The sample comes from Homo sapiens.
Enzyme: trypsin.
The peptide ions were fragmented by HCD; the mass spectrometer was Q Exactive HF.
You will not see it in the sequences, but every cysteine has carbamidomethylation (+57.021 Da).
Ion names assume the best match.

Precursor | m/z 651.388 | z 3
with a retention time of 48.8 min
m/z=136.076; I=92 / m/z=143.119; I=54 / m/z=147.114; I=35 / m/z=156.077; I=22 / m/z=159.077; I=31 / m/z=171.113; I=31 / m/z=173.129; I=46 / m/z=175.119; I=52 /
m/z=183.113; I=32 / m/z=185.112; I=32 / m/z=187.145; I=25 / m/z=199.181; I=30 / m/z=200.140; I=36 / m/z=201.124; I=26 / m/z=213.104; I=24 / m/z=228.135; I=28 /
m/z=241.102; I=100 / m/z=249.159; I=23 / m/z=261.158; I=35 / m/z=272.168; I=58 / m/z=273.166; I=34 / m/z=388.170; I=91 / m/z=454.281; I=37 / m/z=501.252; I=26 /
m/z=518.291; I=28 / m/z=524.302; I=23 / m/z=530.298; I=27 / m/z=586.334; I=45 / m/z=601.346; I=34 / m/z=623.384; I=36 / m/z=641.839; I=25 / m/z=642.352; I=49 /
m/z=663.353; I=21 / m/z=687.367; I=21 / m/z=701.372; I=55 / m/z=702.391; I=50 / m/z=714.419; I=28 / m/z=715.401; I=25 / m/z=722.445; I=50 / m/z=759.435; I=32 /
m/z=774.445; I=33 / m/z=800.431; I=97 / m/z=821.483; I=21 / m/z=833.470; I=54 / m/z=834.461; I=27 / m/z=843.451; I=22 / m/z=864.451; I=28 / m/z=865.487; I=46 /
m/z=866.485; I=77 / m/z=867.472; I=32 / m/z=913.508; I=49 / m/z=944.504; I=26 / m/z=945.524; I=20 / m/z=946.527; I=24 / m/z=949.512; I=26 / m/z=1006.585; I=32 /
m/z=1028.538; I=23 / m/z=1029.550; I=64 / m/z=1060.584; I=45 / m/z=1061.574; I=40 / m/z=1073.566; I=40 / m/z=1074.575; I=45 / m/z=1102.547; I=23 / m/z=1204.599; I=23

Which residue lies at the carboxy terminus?
Lysine, symbol K.

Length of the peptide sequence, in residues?
Residues: 19.

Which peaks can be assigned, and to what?
136.08 Y immonium; 143.12 a2; 147.11 y1; 171.11 b2; 524.30 y4; 623.38 y5; 663.35 b6; 722.45 y6; 833.47 b8; 1006.59 y10; 1060.58 b11

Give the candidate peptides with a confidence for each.
VALQHNLGIGGAVVVTLYK, probability 0.99

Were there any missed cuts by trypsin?
Missed cleavages: none.